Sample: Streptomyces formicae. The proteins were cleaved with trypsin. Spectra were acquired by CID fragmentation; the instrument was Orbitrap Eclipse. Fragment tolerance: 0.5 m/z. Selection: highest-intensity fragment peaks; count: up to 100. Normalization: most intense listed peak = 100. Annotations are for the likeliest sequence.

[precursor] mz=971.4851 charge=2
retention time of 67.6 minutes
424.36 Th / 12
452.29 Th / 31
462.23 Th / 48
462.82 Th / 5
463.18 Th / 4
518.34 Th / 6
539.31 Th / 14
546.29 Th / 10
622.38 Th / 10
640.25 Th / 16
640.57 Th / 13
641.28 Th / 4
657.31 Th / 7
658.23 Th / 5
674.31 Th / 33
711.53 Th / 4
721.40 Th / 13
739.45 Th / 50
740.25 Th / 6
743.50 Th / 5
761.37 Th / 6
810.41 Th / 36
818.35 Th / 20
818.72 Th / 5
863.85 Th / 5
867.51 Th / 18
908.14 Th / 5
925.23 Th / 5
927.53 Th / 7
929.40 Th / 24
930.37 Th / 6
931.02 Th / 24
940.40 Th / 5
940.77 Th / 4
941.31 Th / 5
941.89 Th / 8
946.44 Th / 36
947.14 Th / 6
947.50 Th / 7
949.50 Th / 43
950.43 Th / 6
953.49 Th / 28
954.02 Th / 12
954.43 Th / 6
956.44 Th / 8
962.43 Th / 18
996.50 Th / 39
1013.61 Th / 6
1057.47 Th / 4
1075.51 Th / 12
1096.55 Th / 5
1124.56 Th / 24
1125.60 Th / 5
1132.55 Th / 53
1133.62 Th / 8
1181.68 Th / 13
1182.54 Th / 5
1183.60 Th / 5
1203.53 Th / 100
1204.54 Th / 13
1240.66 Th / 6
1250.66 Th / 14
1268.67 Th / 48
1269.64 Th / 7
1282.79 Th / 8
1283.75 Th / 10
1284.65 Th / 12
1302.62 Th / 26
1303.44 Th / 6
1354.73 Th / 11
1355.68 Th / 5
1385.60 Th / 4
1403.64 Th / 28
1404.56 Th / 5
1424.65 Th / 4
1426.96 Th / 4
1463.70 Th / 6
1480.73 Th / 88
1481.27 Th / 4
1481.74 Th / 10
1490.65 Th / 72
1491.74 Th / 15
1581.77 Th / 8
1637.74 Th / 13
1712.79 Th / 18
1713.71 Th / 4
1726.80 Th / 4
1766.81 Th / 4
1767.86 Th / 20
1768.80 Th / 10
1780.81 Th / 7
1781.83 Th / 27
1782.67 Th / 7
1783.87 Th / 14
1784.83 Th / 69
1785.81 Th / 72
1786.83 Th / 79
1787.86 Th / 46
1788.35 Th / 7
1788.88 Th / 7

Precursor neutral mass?
1940.956 Da, where the mass equals 2 times (m/z − 1.00728).

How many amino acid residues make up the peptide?
15 amino acid residues.

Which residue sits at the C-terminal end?
R (arginine).

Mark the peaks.
y(3)+ at 462.23 | y(5)+ at 674.31 | y(6)+ at 761.37 | y(7)+ at 818.35 | y(8)+ at 946.44 | y(9)+ at 1075.51 | y(10)+ at 1132.55 | y(11)+ at 1203.53 | y(12)+ at 1302.62 | y(13)+ at 1403.64 | y(14)+ at 1490.65 | b(1)+ at 452.29 | b(2)+ at 539.31 | b(3)+ at 640.25 | b(4)+ at 739.45 | b(5)+ at 810.41 | b(6)+ at 867.51 | b(7)+ at 996.50 | b(8)+ at 1124.56 | b(9)+ at 1181.68 | b(10)+ at 1268.67 | b(12)+ at 1480.73 | b(13)+ at 1581.77 | b(14)+ at 1767.86 | y(5)-NH3+ at 657.31 | y(8)-NH3+ at 929.40 | y(9)-H2O+ at 1057.47 | y(12)-H2O+ at 1284.65 | y(13)-H2O+ at 1385.60 | b(3)-H2O+ at 622.38 | b(4)-H2O+ at 721.40 | b(10)-H2O+ at 1250.66 | b(12)-NH3+ at 1463.70 | a(1)+ at 424.36 | a(4)+ at 711.53 | a(8)+ at 1096.55 | a(10)+ at 1240.66 | parent-H2O++ at 962.43 | y(8)-NH3+ M+1 at 930.37 | b(8)+ M+1 at 1125.60 | y(10)+ M+1 at 1133.62 | b(9)+ M+1 at 1182.54 | y(11)+ M+1 at 1204.54 | b(10)+ M+1 at 1269.64 | y(12)+ M+1 at 1303.44 | y(13)+ M+1 at 1404.56 | y(14)+ M+1 at 1491.74 | b(14)+ M+1 at 1768.80

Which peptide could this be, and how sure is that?
[TMTpro]-FSTVAGEQGSPDTWR
Probability: 99%

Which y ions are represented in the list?
y3, y5, y6, y7, y8, y9, y10, y11, y12, y13 and y14.

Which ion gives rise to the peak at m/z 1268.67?
m/z 1268.67 is b(10)+: the first 10 residues (FSTVAGEQGS), charge 1+.